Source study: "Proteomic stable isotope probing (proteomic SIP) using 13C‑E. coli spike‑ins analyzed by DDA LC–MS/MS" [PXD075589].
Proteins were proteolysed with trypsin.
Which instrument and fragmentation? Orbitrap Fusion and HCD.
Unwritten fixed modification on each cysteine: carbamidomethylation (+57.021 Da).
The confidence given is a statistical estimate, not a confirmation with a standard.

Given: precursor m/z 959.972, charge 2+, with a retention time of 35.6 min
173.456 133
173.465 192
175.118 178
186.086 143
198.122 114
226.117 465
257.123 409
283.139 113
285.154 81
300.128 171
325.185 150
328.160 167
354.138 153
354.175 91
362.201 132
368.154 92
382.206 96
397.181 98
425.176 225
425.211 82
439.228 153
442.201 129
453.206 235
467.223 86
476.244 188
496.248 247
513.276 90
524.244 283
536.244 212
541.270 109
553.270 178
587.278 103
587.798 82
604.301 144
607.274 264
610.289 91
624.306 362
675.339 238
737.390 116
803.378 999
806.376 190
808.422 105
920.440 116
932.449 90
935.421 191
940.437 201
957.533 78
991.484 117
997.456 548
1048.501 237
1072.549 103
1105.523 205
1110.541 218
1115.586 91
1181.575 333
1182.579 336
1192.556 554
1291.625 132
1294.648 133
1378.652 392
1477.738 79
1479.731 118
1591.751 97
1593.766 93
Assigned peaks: 186.086 = AGG internal | 257.123 = b3 | 285.154 = AGGV internal | 300.128 = NAGG internal | 328.160 = b4 | 362.201 = y3 | 368.154 = b5-NH3 | 425.176 = b6-NH3 | 442.201 = b6 | 476.244 = y4 | 513.276 = a7 | 524.244 = b7-NH3 | 541.270 = b7 | 553.270 = y10++ | 587.278 = y5-NH3 | 604.301 = y5 | 610.289 = b8-H2O | 675.339 = y6 | 806.376 = y7 | 935.421 = y8 | 1048.501 = y9 | 1105.523 = y10 | 1192.556 = y11 | 1291.625 = y12 | 1378.652 = y13
Match: AANAGGVSVSGLEMAQNSQK (99%)
Molecular formula: C77H131N25O30S
Theoretical neutral mass: 1917.9214 Da
Explained intensity: 39%
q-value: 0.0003